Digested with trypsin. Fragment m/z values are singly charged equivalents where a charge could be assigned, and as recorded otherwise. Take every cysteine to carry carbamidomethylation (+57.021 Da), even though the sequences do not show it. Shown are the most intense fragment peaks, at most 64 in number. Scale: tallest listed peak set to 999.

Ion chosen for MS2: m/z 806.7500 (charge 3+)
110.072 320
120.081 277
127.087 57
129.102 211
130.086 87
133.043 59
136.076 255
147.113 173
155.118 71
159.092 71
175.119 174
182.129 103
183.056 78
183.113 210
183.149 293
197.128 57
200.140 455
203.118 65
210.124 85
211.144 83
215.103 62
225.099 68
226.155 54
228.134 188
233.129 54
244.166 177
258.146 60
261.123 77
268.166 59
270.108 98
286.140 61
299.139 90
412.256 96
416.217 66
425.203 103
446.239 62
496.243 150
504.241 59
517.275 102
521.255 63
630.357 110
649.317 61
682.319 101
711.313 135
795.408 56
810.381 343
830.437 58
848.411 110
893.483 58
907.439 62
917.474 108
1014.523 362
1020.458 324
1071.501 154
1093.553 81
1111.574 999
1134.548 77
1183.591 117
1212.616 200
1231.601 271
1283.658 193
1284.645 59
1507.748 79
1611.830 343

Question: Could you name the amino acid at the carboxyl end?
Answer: Arginine (R)

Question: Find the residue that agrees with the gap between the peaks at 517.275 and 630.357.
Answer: Here the gap is 113.082, a match for leucine or isoleucine (L/I) with its residue mass of 113.084.

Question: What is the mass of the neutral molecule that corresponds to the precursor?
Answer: The calculation (m/z − 1.00728) × 3 returns 2417.228 Da.

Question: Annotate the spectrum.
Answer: 175.119 y(1) +R, 446.239 y(4) +SPS, 517.275 y(5) +A, 630.357 y(6) +L, 830.437 y(8) +AE, 917.474 y(9) +S, 1014.523 y(10) +P, 1111.574 y(11) +P, 1212.616 y(12) +T, 1283.658 y(13) +A, 1507.748 y(15) +SH, 228.134 b(2) +QV, 210.124 b(2)-H2O, 425.203 b(4)-NH3, 496.243 b(5)-NH3, 682.319 b(6)-NH3, 795.408 b(7)-NH3, 893.483 b(8)-H2O, 200.140 a(2), 215.103 internal VD, 225.099 internal SH, 286.140 internal VDA, 110.072 immonium H, 159.092 immonium W

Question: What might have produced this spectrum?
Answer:
1. QVVDAWLVSHATPPSAELASPSR [0.99]

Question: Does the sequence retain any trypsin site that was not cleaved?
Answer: There are none.

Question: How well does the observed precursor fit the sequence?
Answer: Referenced to the computed m/z of 806.7519, the error is -2.4 ppm.

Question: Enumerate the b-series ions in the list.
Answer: b2.

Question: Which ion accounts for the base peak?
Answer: The annotation at m/z 1111.574 is y(11), which stands for the last 11 residues (PPSAELASPSR), charge 1+.